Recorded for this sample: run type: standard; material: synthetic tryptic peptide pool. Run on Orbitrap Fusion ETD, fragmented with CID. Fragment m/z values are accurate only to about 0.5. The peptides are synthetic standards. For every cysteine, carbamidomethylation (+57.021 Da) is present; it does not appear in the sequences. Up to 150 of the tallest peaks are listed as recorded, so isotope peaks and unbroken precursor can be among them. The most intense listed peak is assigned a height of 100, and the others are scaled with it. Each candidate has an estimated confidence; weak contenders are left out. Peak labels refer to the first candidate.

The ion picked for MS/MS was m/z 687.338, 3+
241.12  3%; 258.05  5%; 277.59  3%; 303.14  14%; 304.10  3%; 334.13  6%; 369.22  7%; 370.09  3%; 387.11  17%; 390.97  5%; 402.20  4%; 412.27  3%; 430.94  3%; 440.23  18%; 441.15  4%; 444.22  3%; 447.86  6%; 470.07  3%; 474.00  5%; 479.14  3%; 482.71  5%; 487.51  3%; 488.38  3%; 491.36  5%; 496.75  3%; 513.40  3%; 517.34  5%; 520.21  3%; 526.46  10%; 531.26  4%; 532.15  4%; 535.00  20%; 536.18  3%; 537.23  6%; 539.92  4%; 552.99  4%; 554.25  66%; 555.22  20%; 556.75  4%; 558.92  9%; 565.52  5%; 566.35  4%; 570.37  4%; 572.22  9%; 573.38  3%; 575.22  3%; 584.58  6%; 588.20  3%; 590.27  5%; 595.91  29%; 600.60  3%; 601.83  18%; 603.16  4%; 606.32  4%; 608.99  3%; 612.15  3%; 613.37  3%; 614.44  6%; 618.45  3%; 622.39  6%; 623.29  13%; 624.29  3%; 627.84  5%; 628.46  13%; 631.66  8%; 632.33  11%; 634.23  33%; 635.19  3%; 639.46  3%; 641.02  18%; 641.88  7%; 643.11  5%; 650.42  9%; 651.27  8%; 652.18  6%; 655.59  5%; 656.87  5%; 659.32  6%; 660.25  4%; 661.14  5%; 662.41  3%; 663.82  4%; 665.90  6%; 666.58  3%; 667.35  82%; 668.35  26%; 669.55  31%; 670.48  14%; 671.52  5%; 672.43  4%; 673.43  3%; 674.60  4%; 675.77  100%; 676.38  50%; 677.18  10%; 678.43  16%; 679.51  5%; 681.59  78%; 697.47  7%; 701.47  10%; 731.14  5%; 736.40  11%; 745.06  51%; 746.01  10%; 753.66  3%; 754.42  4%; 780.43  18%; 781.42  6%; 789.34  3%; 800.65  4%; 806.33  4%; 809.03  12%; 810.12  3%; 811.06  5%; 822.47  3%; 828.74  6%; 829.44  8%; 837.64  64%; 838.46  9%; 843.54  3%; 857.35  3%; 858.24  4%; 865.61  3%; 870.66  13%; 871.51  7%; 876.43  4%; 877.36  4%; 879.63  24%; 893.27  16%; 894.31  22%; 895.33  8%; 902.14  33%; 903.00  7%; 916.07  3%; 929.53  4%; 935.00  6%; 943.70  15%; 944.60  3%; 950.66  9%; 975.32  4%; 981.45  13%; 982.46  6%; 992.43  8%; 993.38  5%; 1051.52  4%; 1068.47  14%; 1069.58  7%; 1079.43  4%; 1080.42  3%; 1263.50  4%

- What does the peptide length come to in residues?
  A total of 18 residues.

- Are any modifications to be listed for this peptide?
  Negative.

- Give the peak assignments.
  303.14 = y2 | 440.23 = y3 | 554.25 = y4 | 667.35 = y5 | 780.43 = y6 | 981.45 = y8 | 1068.47 = y9 | 535.00 = y9++ | 701.47 = y12++ | 745.06 = y13++ | 809.03 = y14++ | 837.64 = y15++ | 558.92 = y15+++ | 387.11 = b3 | 444.22 = b4 | 572.22 = b5 | 659.32 = b6 | 806.33 = b7 | 893.27 = b8 | 992.43 = b9 | 1079.43 = b10 | 641.02 = b12++ | 879.63 = b16++ | 943.70 = b17++ | 681.59 = precursor-H2O+++ | 441.15 = y3 isotope | 573.38 = b5 isotope | 660.25 = b6 isotope | 668.35 = y5 isotope | 781.42 = y6 isotope | 982.46 = y8 isotope | 993.38 = b9 isotope | 1069.58 = y9 isotope | 1080.42 = b10 isotope

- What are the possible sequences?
  PECGKSFSVSSNLINHQR - firm

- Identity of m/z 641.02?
  The peak at m/z 641.02 comes from b12++, that is, the first 12 residues (PECGKSFSVSSN), charge 2+.

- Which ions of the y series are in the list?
  y2, y3, y4, y5, y6, y8, y9, y12, y13, y14 and y15.

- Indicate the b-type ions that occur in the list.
  b3, b4, b5, b6, b7, b8, b9, b10, b12, b16 and b17.